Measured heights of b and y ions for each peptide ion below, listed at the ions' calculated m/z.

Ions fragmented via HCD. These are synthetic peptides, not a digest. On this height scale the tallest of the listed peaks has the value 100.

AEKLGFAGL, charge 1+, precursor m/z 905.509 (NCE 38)
442.266[100] b_4
499.287[44] b_5
201.087[39] b_2
329.182[29] b_3
646.356[19] b_6
260.160[16] y_3
189.123[15] y_2
705.429[13] y_7
132.102[11] y_1
717.393[8] b_7
407.229[5] y_4
464.250[4] y_5

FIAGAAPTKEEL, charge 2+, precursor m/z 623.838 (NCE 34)
261.160[100] b_2
716.383[80] y_6
986.515[39] y_10
518.282[32] y_4
787.420[21] y_7
132.102[16] y_1
332.197[14] b_3
915.478[14] y_9
358.695[10] y_6^2+
389.218[8] b_4
619.330[8] y_5
460.255[7] b_5
858.457[4] y_8
394.213[3] y_7^2+
531.293[3] b_6
1115.573[3] b_11
628.345[2] b_7
558.290[1] b_11^2+
1099.599[1] y_11

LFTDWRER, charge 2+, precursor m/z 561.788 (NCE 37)
323.675[100] y_4^2+
175.119[25] y_1
505.246[17] y_7^2+
261.160[13] b_2
431.712[9] y_6^2+
646.342[9] y_4
304.162[7] y_2
862.417[7] y_6
381.188[5] y_5^2+
819.415[4] b_6
948.457[4] b_7
761.369[3] y_5
362.207[2] b_3
460.263[2] y_3
1009.485[2] y_7
477.234[1] b_4

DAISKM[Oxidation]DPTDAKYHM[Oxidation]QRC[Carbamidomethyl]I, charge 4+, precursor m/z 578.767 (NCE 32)
671.638[100] y_16^3+
187.071[71] b_2
768.358[54] y_12^2+
669.308[50] y_10^2+
512.575[47] y_12^3+
709.332[43] y_17^3+
611.795[42] y_9^2+
719.832[29] y_11^2+
777.345[23] b_7
642.627[21] y_15^3+
576.292[20] y_4
899.389[17] y_14^2+
512.229[16] y_7^2+
300.155[15] b_3
825.872[13] y_13^2+
430.697[12] y_6^2+
723.328[10] y_5
408.199[9] y_9^3+
860.387[9] y_6
387.187[6] b_4
480.224[6] y_11^3+
1023.450[6] y_7
448.234[5] y_3
662.318[5] b_6
362.167[4] y_5^2+
645.306[4] b_12^2+
292.133[3] y_2
389.176[3] b_7^2+
488.226[3] b_9^2+
868.885[3] b_15^2+
132.102[2] y_1
437.702[2] b_8^2+
446.541[2] y_10^3+
733.011[2] y_18^3+
975.445[2] b_9
515.282[1] b_5
674.312[1] b_17^3+
795.367[1] b_14^2+
963.437[1] y_15^2+
1006.953[1] y_16^2+

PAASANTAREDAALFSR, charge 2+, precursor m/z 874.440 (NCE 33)
664.378[100] y_6
1084.502[71] b_11
175.119[31] y_1
613.792[25] b_13^2+
169.097[18] b_2
240.134[18] b_3
1339.660[14] b_14
908.447[13] y_8
779.405[12] y_7
1226.576[11] b_13
409.219[10] y_3
578.273[10] b_12^2+
262.151[9] y_2
327.166[8] b_4
522.303[8] y_4
593.341[7] y_5
790.395[7] y_15^2+
1486.729[7] b_15
568.296[6] y_10^2+
670.334[6] b_14^2+
840.432[6] b_9
969.475[6] b_10
1573.760[6] b_16
398.203[5] b_5
512.246[5] b_6
711.360[5] y_13^2+
825.913[5] y_16^2+
1155.539[5] b_12
542.755[4] b_11^2+
618.820[4] y_11^2+
675.842[3] y_12^2+
754.876[3] y_14^2+
613.294[2] b_7
743.868[2] b_15^2+

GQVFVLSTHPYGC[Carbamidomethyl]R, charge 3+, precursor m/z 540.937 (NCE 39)
652.287[100] y_5
186.087[66] b_2
977.426[31] y_8
175.119[23] y_1
1090.510[18] y_9
789.346[16] y_6
395.177[10] y_6^2+
890.394[10] y_7
555.234[9] y_4
545.759[8] y_9^2+
285.156[7] b_3
392.171[6] y_3
1189.578[6] y_10
489.217[5] y_8^2+
595.293[3] y_10^2+
326.647[2] y_5^2+
718.361[2] y_12^2+

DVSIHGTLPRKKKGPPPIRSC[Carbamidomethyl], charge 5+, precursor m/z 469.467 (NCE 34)
179.048[100] y_1
643.704[70] y_17^3+
632.318[62] y_5
598.017[53] y_16^3+
729.371[36] y_6
535.266[14] y_4
215.103[13] b_2
365.189[13] y_6^2+
266.081[11] y_2
413.716[11] y_7^2+
422.182[10] y_3
896.522[8] y_16^2+
507.633[5] y_13^3+
883.445[5] y_8
442.226[4] y_8^2+
506.274[4] y_9^2+
579.010[4] y_15^3+
305.153[3] b_6^2+
316.663[3] y_5^2+
760.946[3] y_13^2+
826.424[3] y_7
868.012[3] y_15^2+
460.745[2] b_9^2+
570.321[2] y_10^2+
268.136[1] y_4^2+

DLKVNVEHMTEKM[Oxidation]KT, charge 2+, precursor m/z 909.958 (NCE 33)
456.282[100] b_4
570.325[46] b_5
248.160[42] y_2
395.196[34] y_3
357.213[29] b_3
1066.535[27] b_9
850.429[25] b_14^2+
1021.481[22] y_8
753.381[20] y_6
1150.523[20] y_9
669.393[17] b_6
1363.634[17] y_11
523.291[16] y_4
712.864[16] b_12^2+
795.903[16] y_13^2+
935.495[16] b_8
1296.625[16] b_11
852.445[14] y_14^2+
652.333[13] y_5
229.118[12] b_2
798.436[11] b_7
1424.720[9] b_12
731.855[8] y_12^2+
786.381[8] b_13^2+
884.422[7] y_7
1462.703[7] y_12